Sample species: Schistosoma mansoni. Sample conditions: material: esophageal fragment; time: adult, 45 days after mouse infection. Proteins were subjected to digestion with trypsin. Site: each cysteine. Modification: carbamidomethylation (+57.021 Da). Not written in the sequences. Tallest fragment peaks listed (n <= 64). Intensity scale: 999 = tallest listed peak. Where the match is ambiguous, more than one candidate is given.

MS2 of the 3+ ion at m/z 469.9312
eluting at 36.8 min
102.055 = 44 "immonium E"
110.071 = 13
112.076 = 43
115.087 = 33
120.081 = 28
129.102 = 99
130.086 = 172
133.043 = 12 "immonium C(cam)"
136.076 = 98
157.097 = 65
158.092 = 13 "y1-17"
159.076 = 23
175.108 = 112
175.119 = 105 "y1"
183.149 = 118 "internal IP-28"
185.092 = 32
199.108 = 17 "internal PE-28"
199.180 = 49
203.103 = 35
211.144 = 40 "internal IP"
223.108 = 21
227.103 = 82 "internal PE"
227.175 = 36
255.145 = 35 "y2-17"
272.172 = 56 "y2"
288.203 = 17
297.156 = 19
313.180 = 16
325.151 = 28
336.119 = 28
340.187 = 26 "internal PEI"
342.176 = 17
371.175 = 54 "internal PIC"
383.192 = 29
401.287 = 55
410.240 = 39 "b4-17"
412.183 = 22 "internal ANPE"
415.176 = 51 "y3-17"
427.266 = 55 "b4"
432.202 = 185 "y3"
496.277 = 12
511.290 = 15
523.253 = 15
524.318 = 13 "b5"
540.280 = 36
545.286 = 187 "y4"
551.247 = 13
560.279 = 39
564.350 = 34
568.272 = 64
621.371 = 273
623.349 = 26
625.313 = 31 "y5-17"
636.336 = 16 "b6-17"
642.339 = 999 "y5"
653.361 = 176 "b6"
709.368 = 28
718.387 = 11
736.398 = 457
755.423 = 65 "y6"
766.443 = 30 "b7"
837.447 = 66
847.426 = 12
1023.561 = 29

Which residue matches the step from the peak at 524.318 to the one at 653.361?
A difference of 129.043 is observed; it matches glutamate (E), residue mass 129.043.

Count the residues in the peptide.
12 residues.

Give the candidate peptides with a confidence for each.
IKANPEIPICPR (0.99)

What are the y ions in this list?
y1, y2, y3, y4, y5 and y6.

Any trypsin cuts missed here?
1, on the C-terminal side of K2.

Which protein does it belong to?
Alpha-1,4 glucan phosphorylase (A0A3Q0KNL7), residues 586 to 597.

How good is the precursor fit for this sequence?
m/z calculated: 469.9307. Resulting error: +1.0 ppm.